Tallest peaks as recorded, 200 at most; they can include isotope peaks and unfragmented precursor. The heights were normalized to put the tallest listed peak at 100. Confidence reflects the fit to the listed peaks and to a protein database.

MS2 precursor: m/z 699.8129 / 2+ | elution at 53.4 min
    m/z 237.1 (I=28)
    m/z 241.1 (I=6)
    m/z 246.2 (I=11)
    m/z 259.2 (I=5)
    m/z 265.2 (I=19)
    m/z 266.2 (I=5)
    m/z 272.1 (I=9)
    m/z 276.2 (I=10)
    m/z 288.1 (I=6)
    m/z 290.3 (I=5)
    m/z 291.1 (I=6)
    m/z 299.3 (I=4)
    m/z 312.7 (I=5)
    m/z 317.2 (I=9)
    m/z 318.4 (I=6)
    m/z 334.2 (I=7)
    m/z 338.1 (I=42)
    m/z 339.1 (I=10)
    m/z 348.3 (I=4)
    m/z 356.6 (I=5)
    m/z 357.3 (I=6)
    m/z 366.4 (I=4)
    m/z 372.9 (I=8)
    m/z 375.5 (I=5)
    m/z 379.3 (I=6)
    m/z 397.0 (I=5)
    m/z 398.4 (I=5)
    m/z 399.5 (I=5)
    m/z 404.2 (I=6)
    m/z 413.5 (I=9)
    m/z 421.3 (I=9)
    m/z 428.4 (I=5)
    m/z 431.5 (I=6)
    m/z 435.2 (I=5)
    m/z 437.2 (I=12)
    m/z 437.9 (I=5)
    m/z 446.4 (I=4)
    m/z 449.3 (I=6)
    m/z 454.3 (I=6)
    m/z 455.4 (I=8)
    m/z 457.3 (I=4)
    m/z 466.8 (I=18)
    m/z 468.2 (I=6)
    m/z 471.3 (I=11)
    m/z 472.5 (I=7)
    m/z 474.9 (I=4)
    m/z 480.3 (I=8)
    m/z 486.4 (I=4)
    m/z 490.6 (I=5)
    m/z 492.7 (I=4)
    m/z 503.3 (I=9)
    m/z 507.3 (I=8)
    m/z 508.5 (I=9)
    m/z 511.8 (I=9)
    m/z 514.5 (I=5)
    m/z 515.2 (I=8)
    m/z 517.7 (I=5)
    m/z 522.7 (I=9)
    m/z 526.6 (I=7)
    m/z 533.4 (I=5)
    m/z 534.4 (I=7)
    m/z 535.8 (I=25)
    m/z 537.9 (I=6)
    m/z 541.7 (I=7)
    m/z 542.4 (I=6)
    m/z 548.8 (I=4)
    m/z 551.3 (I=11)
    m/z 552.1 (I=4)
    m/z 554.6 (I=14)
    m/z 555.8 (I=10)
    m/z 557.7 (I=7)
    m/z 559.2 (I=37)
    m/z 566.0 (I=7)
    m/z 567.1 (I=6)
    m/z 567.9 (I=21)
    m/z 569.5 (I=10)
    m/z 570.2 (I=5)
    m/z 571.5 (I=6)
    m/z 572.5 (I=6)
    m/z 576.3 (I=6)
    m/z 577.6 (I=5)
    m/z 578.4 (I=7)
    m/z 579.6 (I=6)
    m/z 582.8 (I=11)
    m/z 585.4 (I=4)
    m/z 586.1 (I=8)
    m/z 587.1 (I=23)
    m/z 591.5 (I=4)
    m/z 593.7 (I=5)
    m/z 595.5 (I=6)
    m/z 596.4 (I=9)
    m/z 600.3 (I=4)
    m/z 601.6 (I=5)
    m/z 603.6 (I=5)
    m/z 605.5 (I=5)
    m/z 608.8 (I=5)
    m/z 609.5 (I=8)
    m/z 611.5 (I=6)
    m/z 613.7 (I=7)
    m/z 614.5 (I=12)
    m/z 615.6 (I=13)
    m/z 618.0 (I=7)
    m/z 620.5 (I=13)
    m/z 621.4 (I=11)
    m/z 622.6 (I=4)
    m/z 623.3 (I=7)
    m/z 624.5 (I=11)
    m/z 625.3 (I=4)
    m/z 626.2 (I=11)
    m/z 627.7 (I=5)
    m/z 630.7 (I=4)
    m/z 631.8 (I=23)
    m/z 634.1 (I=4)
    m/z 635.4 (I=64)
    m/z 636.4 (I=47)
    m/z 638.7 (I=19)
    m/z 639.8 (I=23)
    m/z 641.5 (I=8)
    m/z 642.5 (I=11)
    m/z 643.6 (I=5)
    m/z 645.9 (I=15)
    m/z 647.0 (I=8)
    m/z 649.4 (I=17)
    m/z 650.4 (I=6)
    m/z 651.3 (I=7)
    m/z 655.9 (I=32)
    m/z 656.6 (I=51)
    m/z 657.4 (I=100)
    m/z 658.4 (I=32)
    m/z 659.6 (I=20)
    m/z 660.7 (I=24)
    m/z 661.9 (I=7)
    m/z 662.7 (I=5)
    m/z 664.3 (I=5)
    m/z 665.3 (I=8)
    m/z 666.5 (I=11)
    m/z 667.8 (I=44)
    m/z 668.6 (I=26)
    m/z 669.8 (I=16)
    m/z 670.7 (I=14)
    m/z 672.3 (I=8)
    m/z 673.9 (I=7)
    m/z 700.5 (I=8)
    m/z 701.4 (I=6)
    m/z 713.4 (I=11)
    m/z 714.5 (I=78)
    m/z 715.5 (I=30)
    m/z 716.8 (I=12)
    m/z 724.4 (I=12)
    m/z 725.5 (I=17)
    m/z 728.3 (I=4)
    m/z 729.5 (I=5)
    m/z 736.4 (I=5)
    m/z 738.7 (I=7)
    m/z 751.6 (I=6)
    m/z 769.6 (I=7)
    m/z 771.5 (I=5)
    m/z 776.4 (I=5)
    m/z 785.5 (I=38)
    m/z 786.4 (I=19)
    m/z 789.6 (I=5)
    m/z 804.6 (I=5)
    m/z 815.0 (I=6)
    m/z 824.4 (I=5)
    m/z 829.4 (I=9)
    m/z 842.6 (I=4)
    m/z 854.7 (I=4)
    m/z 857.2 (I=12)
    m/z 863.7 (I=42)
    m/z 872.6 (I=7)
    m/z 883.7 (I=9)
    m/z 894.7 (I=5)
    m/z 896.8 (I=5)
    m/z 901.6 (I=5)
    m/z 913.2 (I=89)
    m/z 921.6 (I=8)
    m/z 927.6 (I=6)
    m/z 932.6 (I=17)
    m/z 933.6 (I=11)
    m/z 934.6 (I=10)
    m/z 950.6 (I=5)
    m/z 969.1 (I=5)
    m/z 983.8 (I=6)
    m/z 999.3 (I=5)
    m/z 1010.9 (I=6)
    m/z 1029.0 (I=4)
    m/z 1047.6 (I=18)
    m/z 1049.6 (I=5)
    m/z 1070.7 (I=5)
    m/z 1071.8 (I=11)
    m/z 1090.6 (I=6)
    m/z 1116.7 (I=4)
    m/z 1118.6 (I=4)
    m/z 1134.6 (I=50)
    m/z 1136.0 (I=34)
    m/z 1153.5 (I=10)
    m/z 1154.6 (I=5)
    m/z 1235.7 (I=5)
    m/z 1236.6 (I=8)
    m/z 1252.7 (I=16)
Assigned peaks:
- y2 +VK, 246.2
- y3 +A, 317.2
- y6 +PEN, 657.4
- y7 +G, 714.5
- y8 +A, 785.5
- y9 +M(ox), 932.6
- y9++, 466.8
- y10 +D, 1047.6
- y11 +S, 1134.6
- y11++, 567.9
- y12++ +Y, 649.4
- b2 +TY, 265.2
- b11, 1153.5
- b12 +V, 1252.7
- b3-H2O, 334.2
- b4-H2O, 449.3
- a2, 237.1
- y6 M+1, 658.4
- y7 M+1, 715.5
- y8 M+1, 786.4
- y9 M+1, 933.6
- b11 M+1, 1154.6
Best candidate: TYSDM(ox)AGPENAVK
Chance of being right: 99%
Runners-up: none
Elemental formula: C58H91N15O23S; Error: -1.5 ppm; Share of listed intensity explained: 24%; Measured neutral mass: 1397.611 Da; Stretches of unproven order: P8-N10

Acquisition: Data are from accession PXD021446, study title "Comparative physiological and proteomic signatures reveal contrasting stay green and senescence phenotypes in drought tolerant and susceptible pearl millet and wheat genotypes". Species listed for the study: Triticum aestivum and [Pennisetum] glaucum subsp. monodii. Experimental condition: extract: total protein, SDS-PAGE pre-fractionated, in-gel tryptic digest. The protease here was trypsin. Tandem mass spectra were obtained on LTQ Orbitrap Elite by means of CID fragmentation. Fragment m/z values are accurate only to about 0.5.